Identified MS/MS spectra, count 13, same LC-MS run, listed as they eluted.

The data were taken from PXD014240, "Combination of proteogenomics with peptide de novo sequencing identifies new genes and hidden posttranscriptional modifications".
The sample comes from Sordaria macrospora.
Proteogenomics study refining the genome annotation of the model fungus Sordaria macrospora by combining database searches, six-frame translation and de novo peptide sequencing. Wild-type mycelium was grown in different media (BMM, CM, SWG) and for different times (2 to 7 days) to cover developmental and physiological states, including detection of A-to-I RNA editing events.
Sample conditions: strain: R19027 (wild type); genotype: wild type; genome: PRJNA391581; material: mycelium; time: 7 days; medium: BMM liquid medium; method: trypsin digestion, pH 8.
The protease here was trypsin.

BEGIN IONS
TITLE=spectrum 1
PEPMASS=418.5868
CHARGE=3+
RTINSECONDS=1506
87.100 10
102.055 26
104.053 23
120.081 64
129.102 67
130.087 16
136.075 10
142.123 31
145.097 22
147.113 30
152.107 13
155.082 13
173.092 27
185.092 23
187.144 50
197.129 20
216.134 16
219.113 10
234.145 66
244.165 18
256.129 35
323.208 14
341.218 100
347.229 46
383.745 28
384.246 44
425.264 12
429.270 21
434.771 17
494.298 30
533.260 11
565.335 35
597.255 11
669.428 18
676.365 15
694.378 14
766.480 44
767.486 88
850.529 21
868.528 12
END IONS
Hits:
* LTATTPSLKPPK	0.90
Theoretical neutral mass: 1252.7391 Da
Precursor error: -0.4 ppm
Matched intensity: 36%
Backbone bonds with an ion: 5 of 11
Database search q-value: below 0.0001
Neutral mass: 1252.739 Da
Order taken from the database: L1-T5, S7-K9
Interpreted peaks:
- y1, 147.113
- y2, 244.165
- y3, 341.218
- y6, 669.428
- y7, 766.480
- y7^2, 383.745
- y1-H2O, 129.102
- y1-NH3, 130.087
- y3-H2O, 323.208
- y8-H2O^2, 425.264
- b2-H2O, 197.129
- a2, 187.144

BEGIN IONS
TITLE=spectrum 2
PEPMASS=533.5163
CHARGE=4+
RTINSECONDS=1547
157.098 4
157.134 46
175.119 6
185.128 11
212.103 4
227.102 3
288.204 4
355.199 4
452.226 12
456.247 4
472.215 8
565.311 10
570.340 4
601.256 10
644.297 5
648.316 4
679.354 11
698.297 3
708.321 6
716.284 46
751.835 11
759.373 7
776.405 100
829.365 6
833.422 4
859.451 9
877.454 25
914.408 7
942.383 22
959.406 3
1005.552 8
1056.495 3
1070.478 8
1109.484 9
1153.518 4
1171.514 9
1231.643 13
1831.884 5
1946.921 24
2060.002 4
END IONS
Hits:
* ALDEAREDPEKTPNIYNR	0.99
Theoretical neutral mass: 2130.0342 Da
Precursor error: +0.9 ppm
Matched intensity: 64%
Backbone bonds with an ion: 11 of 17
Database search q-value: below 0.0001
Neutral mass: 2130.036 Da
Order taken from the database: E4-D8, P9-E10, Y16-N17
Interpreted peaks:
- y1, 175.119
- y3, 452.226
- y4, 565.311
- y5, 679.354
- y6, 776.405
- y7, 877.454
- y8, 1005.552
- y10, 1231.643
- y15, 1831.884
- y16, 1946.921
- y17, 2060.002
- b2, 185.128
- y6-NH3, 759.373
- b10-NH3, 1109.484
- a2, 157.134
- internal-PN, 212.103
- internal-PE, 227.102
- internal-PEK, 355.199
- internal-PEKT, 456.247
- internal-DEAR, 472.215

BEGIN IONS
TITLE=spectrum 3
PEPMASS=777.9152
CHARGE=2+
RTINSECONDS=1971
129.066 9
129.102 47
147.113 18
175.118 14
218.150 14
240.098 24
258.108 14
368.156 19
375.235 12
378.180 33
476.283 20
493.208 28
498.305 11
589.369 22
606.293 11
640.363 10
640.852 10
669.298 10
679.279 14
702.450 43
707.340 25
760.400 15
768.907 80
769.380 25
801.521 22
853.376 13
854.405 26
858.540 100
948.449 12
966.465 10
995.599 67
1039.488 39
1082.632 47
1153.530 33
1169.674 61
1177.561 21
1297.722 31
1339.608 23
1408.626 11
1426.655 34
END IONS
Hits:
* EQQSSHGVLLTSLR	0.99
Theoretical neutral mass: 1553.8162 Da
Precursor error: -0.2 ppm
Matched intensity: 61%
Backbone bonds with an ion: 11 of 13
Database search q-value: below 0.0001
Neutral mass: 1553.816 Da
Order taken from the database: E1-Q2, S12-L13
Interpreted peaks:
- y1, 175.118
- y3, 375.235
- y4, 476.283
- y5, 589.369
- y6, 702.450
- y7, 801.521
- y8, 858.540
- y9, 995.599
- y9^2, 498.305
- y10, 1082.632
- y11, 1169.674
- y12, 1297.722
- b2, 258.108
- b8, 853.376
- b9, 966.465
- y12-H2O^2, 640.363
- y12-NH3^2, 640.852
- b2-H2O, 240.098
- b3-H2O, 368.156
- b6-H2O, 679.279
- b9-H2O, 948.449
- parent-H2O^2, 768.907
Likely interfering peptide: KSWNGQFTIDC[Carbamidomethyl]AK/2 at m/z 777.87, with y1 147.113, y2 218.150, y3 378.180, y4 493.208, y5 606.293, y6 707.340, y7 854.405, y9 1039.488, y10 1153.530, b10 1177.561, y11 1339.608, b12 1408.626

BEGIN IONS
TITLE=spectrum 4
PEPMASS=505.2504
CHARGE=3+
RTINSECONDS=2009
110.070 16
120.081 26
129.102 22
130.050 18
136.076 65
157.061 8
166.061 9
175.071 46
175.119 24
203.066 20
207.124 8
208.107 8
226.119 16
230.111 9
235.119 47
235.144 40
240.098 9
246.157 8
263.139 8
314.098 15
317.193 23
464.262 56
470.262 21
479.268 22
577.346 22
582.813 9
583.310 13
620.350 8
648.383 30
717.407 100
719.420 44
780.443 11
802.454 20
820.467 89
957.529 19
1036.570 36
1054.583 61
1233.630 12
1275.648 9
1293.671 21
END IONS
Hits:
* DSEQPHTAALFAAR	0.99
Theoretical neutral mass: 1512.7321 Da
Precursor error: -1.8 ppm
Matched intensity: 68%
Backbone bonds with an ion: 11 of 13
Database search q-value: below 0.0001
Neutral mass: 1512.729 Da
Order taken from the database: D1-S2, E3-Q4
Interpreted peaks:
- y1, 175.119
- y2, 246.157
- y3, 317.193
- y4, 464.262
- y5, 577.346
- y6, 648.383
- y7, 719.420
- y8, 820.467
- y9, 957.529
- y9^2, 479.268
- y10, 1054.583
- b2, 203.066
- y8-H2O, 802.454
- y9-H2O^2, 470.262
- y10-H2O, 1036.570
- y11-H2O^2, 582.813
- y11-NH3^2, 583.310
- y12-H2O, 1293.671
- b3-H2O, 314.098
- a2, 175.071
- internal-PH-CO, 207.124
- internal-QP, 226.119
- internal-PH, 235.119
- imm H, 110.070
- imm F, 120.081

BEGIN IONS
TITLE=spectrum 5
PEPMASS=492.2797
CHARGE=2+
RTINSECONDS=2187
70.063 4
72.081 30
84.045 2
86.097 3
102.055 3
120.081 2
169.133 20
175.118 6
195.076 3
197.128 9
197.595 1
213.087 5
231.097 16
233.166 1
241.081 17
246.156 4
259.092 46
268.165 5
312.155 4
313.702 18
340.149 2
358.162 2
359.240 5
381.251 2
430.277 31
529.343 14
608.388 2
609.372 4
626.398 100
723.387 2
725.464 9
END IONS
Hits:
* EEVPVALAR	0.99
Theoretical neutral mass: 982.5447 Da
Precursor error: +0.1 ppm
Matched intensity: 95%
Backbone bonds with an ion: 7 of 8
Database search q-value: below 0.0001
Neutral mass: 982.545 Da
Order taken from the database: none
Interpreted peaks:
- y1, 175.118
- y2, 246.156
- y3, 359.240
- y4, 430.277
- y5, 529.343
- y6, 626.398
- y6^2, 313.702
- y7, 725.464
- b2, 259.092
- b3, 358.162
- y6-NH3, 609.372
- b2-H2O, 241.081
- b3-H2O, 340.149
- a1, 102.055
- a2, 231.097
- internal-VP-CO, 169.133
- internal-VP, 197.128
- internal-PVA, 268.165
- internal-PVAL, 381.251
- imm P, 70.063
- imm V, 72.081
- imm E-H2O, 84.045
- imm L/I, 86.097

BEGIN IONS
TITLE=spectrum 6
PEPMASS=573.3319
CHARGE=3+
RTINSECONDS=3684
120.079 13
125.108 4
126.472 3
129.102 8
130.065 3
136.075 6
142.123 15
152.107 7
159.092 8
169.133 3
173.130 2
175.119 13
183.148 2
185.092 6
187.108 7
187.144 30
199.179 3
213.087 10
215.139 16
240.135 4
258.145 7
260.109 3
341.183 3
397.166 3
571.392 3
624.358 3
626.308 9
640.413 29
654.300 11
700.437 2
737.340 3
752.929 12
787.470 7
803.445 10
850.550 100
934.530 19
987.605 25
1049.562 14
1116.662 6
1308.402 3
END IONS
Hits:
* LTGSIMQHPLPALLAR	0.90
Theoretical neutral mass: 1716.9709 Da
Precursor error: +1.7 ppm
Matched intensity: 53%
Backbone bonds with an ion: 5 of 15
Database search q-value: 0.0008
Neutral mass: 1716.974 Da
Order taken from the database: L1-T2, G3-Q7, P9-L10, P11-A15
Interpreted peaks:
- y1, 175.119
- y6, 640.413
- y8, 850.550
- y9, 987.605
- b2, 215.139
- b4-H2O, 341.183
- a2, 187.144
- internal-GSI-H2O, 240.135
- internal-GSI, 258.145
- internal-MQH, 397.166

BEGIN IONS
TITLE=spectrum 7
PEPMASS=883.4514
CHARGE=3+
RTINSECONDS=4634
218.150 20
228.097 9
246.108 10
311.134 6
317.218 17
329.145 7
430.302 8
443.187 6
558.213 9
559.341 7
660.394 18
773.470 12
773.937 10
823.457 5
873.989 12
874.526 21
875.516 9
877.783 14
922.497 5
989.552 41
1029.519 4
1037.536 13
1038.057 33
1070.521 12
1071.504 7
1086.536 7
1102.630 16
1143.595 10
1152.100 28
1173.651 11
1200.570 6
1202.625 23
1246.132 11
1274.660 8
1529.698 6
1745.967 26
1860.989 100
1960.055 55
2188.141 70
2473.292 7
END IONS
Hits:
* TGSTNNNVDTVRDTAIDTLTEIVAK	0.99
Theoretical neutral mass: 2647.3301 Da
Precursor error: +0.9 ppm
Matched intensity: 68%
Backbone bonds with an ion: 14 of 24
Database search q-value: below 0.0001
Neutral mass: 2647.332 Da
Order taken from the database: T1-S3, T4-N5, T10-A15, A24-K25
Interpreted peaks:
- y2, 218.150
- y3, 317.218
- y4, 430.302
- y5, 559.341
- y6, 660.394
- y7, 773.470
- y8, 874.526
- y9, 989.552
- y10, 1102.630
- y16, 1745.967
- y17, 1860.989
- y18, 1960.055
- y20, 2188.141
- b3, 246.108
- y17-NH3^2, 922.497
- b3-H2O, 228.097
- b4-H2O, 329.145
- b5-H2O, 443.187
- b6-NH3, 558.213
- b15-NH3, 1529.698
- parent-NH3^3, 877.783

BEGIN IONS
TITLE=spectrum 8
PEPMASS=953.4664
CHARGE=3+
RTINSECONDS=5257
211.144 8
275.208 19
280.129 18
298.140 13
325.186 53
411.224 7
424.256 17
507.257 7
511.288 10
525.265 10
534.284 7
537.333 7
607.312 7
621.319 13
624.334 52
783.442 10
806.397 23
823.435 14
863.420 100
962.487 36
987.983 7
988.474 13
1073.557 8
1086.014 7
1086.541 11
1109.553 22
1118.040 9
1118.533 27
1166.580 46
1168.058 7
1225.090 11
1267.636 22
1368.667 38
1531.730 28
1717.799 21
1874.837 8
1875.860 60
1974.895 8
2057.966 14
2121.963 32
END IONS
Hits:
* [Acetyl]-ASPLNVLM[Oxidation]VGTGEYTTGFVGGGASGSDKK	0.99
Theoretical neutral mass: 2857.3804 Da
Precursor error: -1.1 ppm
Matched intensity: 83%
Backbone bonds with an ion: 19 of 28
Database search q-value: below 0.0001
Neutral mass: 2857.377 Da
Order taken from the database: A1-P3, G10-T11, G12-E13, G21-A23, G25-D27
Interpreted peaks:
- y2, 275.208
- y5, 534.284
- y6, 621.319
- y9, 806.397
- y10, 863.420
- y11, 962.487
- y12, 1109.553
- y13, 1166.580
- y14, 1267.636
- y15, 1368.667
- y16, 1531.730
- y18, 1717.799
- y20, 1875.860
- y21^2, 987.983
- y22, 2121.963
- y23^2, 1118.040
- b3, 298.140
- b4, 411.224
- b5, 525.265
- b6, 624.334
- y22-CH4SO, 2057.966
- b3-H2O, 280.129
- b5-H2O, 507.257
- b6-NH3, 607.312
- internal-PL, 211.144
- internal-PLN, 325.186
- internal-PLNV, 424.256

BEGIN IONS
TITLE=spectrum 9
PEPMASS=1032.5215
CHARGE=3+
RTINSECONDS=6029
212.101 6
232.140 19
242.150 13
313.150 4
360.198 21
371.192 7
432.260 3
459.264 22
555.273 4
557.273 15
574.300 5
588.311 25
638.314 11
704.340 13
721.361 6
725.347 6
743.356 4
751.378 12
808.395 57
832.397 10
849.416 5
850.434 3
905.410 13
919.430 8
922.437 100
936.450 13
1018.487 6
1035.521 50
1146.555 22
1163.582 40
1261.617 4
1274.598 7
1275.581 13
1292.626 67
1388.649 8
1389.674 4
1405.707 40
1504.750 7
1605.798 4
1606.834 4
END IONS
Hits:
* GLAFANFQSPLDTQTVIEQLNGYEVQGR	0.99
Theoretical neutral mass: 3094.5360 Da
Precursor error: +2.2 ppm
Matched intensity: 93%
Backbone bonds with an ion: 19 of 27
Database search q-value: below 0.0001
Neutral mass: 3094.543 Da
Order taken from the database: G1-A3, F4-N6, P10-D12, T13-Q14, G27-R28
Interpreted peaks:
- y2, 232.140
- y3, 360.198
- y4, 459.264
- y5, 588.311
- y6, 751.378
- y7, 808.395
- y8, 922.437
- y9, 1035.521
- y10, 1163.582
- y11, 1292.626
- y12, 1405.707
- y13, 1504.750
- y14, 1605.798
- b3, 242.150
- b6, 574.300
- b7, 721.361
- b8, 849.416
- b9, 936.450
- b12, 1261.617
- y8-NH3, 905.410
- y9-NH3, 1018.487
- y10-NH3, 1146.555
- y11-H2O, 1274.598
- y11-NH3, 1275.581
- b6-NH3, 557.273
- b7-NH3, 704.340
- b8-NH3, 832.397
- b9-NH3, 919.430
- internal-QSP, 313.150
- internal-IEQ, 371.192
- internal-PLDTQ, 555.273

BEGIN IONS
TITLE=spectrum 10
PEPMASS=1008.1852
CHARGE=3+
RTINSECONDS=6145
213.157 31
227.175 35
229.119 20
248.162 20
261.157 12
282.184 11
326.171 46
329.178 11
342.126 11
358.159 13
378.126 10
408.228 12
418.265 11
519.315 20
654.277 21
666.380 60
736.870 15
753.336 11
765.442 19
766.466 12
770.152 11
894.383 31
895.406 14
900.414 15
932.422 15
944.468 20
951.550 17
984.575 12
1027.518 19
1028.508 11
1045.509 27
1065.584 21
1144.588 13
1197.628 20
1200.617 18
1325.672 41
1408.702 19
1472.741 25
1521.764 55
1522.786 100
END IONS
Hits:
* LIFPDESAATVVEEPVEMNSVVFTGITK	0.90
Theoretical neutral mass: 3021.5257 Da
Precursor error: +2.7 ppm
Matched intensity: 42%
Backbone bonds with an ion: 12 of 27
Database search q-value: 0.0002
Neutral mass: 3021.534 Da
Order taken from the database: F3-A9, V12-V16, E17-M18, S20-V21, G25-I26, T27-K28
Interpreted peaks:
- y2, 248.162
- y4, 418.265
- y5, 519.315
- y6, 666.380
- y7, 765.442
- y9, 951.550
- y10, 1065.584
- y12, 1325.672
- b2, 227.175
- b9, 944.468
- b10, 1045.509
- b11, 1144.588
- b10-H2O, 1027.518
- internal-EPV, 326.171
- internal-VEE, 358.159

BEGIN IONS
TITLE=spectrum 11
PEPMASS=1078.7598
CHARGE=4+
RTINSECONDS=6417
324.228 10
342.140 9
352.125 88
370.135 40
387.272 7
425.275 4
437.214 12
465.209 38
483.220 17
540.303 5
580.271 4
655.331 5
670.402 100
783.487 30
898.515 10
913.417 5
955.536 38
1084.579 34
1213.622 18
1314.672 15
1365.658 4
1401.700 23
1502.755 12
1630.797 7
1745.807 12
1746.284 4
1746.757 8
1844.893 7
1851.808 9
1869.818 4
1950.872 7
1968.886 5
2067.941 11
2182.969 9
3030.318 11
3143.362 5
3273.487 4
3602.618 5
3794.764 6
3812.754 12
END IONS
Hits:
* ANGGSLPLITDDEESTADAHSWTVVDQTSTEEGDIPWVIR	0.90
Theoretical neutral mass: 4311.0091 Da
Precursor error: +0.2 ppm
Matched intensity: 63%
Backbone bonds with an ion: 15 of 39
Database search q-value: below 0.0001
Neutral mass: 4311.010 Da
Order taken from the database: A1-L6, P7-L8, I9-D11, D12-V24, V25-D26, P36-W37, V38-R40
Interpreted peaks:
- y3, 387.272
- y5, 670.402
- y6, 783.487
- y7, 898.515
- y8, 955.536
- y9, 1084.579
- y10, 1213.622
- y11, 1314.672
- y12, 1401.700
- y13, 1502.755
- y14, 1630.797
- y16, 1844.893
- y29, 3273.487
- y32, 3602.618
- y34, 3812.754
- y34-H2O, 3794.764
- b5-NH3, 370.135
- b6-NH3, 483.220
- b7-NH3, 580.271
- internal-LPL, 324.228
- internal-PLIT, 425.275
- internal-PLITD, 540.303
- internal-PLITDD, 655.331

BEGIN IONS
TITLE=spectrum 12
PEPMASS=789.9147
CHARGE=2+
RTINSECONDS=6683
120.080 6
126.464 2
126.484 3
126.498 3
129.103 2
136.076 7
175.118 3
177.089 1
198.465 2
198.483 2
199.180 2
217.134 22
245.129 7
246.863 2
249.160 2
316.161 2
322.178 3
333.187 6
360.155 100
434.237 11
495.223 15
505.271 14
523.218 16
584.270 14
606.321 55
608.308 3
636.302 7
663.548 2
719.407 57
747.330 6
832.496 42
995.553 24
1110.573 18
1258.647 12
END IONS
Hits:
* [Gln->pyro-Glu]-QIPFDYLITATGTR	0.99
Theoretical neutral mass: 1577.8090 Da
Precursor error: +3.7 ppm
Matched intensity: 89%
Backbone bonds with an ion: 10 of 13
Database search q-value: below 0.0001
Neutral mass: 1577.815 Da
Order taken from the database: Q1-P3, G12-T13
Interpreted peaks:
- y1, 175.118
- y3, 333.187
- y4, 434.237
- y5, 505.271
- y6, 606.321
- y7, 719.407
- y8, 832.496
- y9, 995.553
- y10, 1110.573
- b3, 322.178
- b5, 584.270
- b6, 747.330
- y3-NH3, 316.161
- internal-PF-CO, 217.134
- internal-PF, 245.129
- internal-PFD, 360.155
- internal-PFDY, 523.218
- internal-PFDYL, 636.302
- imm F, 120.080
- imm Y, 136.076

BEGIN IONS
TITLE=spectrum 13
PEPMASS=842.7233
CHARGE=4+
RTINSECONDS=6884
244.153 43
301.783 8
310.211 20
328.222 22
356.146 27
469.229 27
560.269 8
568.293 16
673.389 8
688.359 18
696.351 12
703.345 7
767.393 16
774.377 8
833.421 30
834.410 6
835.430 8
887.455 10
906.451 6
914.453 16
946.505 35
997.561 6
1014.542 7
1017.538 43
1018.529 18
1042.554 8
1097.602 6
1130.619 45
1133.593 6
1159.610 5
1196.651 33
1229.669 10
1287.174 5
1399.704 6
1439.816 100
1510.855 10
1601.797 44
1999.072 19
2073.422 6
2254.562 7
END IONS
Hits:
* TILPEELVQAFKPDYIAPLVLALC[Carbamidomethyl]SDKVPK	0.90
Theoretical neutral mass: 3366.8513 Da
Precursor error: +3.8 ppm
Matched intensity: 59%
Backbone bonds with an ion: 10 of 29
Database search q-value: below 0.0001
Neutral mass: 3366.864 Da
Order taken from the database: T1-L3, P4-K12, P13-I16, P18-L19, S25-K30
Interpreted peaks:
- y6, 673.389
- y7, 833.421
- y8, 946.505
- y9, 1017.538
- y10, 1130.619
- y11, 1229.669
- y13, 1439.816
- y14, 1510.855
- y18, 1999.072
- b3, 328.222
- b3-H2O, 310.211
- internal-PEE, 356.146
- internal-LPEE, 469.229
- internal-PDYIA, 560.269
- internal-PEELV, 568.293
- internal-PEELVQ, 696.351